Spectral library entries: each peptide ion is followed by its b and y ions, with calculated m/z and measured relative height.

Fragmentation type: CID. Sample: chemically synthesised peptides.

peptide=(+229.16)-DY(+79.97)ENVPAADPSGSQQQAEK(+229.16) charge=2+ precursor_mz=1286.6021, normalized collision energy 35
    376.276/20 = y1
    505.318/30 = y2
    576.355/60 = y3
    588.227/20 = b2
    704.414/30 = y4
    717.269/70 = b3
    831.312/290 = b4
    832.473/180 = y5
    930.381/999 = b5
    960.531/20 = y6
    1027.433/30 = b6
    1047.563/40 = y7
    1098.471/80 = b7
    1104.585/90 = y8
    1114.507/10 = y18++
    1169.508/130 = b8
    1191.617/30 = y9
    1288.669/60 = y10
    1403.696/100 = y11
    1474.734/50 = y12
    1545.771/10 = y13
    1642.823/370 = y14
    1741.892/40 = y15
    1855.935/10 = y16

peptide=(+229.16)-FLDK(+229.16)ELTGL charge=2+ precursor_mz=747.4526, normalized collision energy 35
    377.239/150 = b1
    481.807/70 = b4++
    490.323/110 = b2
    532.298/90 = y5
    546.329/789 = b5++
    602.871/799 = b6++
    605.350/999 = b3
    653.395/500 = b7++
    681.905/460 = b8++
    889.556/829 = y6
    962.608/20 = b4
    1004.583/160 = y7
    1091.650/30 = b5
    1117.667/190 = y8
    1204.734/30 = b6

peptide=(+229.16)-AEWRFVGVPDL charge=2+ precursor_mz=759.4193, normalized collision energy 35
    301.207/20 = b1
    344.182/80 = y3
    430.250/80 = b2
    460.253/10 = b5++
    500.271/10 = y5
    509.787/30 = b6++
    538.298/110 = b7++
    587.832/130 = b8++
    599.340/10 = y6
    616.329/20 = b3
    636.359/60 = b9++
    693.872/999 = b10++
    772.430/10 = b4
    902.509/40 = y8
    919.499/10 = b5
    1018.567/20 = b6
    1075.589/40 = b7
    1088.589/90 = y9
    1174.657/190 = b8
    1217.631/20 = y10

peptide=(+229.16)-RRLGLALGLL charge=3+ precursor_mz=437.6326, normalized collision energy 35
    132.102/30 = y1
    245.186/10 = y2
    356.743/50 = b4++
    448.803/10 = b6++
    505.345/50 = b7++
    533.856/509 = b8++
    590.398/999 = b9++
    599.413/10 = y6

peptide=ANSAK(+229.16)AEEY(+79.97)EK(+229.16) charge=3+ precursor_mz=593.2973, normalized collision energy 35
    186.087/61 = b2
    253.163/15 = y2++
    273.119/92 = b3
    344.156/46 = b4
    351.211/77 = b5++
    374.678/154 = y3++
    376.276/769 = y1
    386.729/123 = b6++
    439.199/400 = y4++
    451.251/231 = b7++
    503.720/246 = y5++
    505.318/738 = y2
    515.772/477 = b8++
    539.239/753 = y6++
    637.287/307 = b9++
    701.414/599 = b5
    717.868/845 = y7++
    748.348/999 = y3
    753.386/554 = y8++
    772.451/384 = b6
    796.902/400 = y9++
    853.924/138 = y10++
    877.391/354 = y4
    901.494/338 = b7
    1006.433/15 = y5
    1030.537/61 = b8
    1077.470/200 = y6

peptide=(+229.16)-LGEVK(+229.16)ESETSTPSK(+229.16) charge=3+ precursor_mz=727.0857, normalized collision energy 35
    343.254/110 = b1
    376.276/164 = y1
    400.276/27 = b2
    463.308/68 = y2
    493.326/164 = b5++
    529.318/192 = b3
    557.847/397 = b6++
    560.361/999 = y3
    601.363/178 = b7++
    628.387/96 = b4
    661.408/246 = y4
    665.885/794 = b8++
    716.408/219 = b9++
    748.440/233 = y5
    759.924/424 = b10++
    776.435/192 = y10++
    810.448/506 = b11++
    825.969/301 = y11++
    849.488/383 = y6
    858.975/27 = b12++
    890.491/55 = y12++
    902.491/82 = b13++
    919.001/630 = y13++
    978.531/68 = y7
    985.645/14 = b5
    1065.562/205 = y8
    1114.687/27 = b6
    1194.605/41 = y9
    1330.762/27 = b8
    1431.810/14 = b9
    1518.842/14 = b10
    1619.889/14 = b11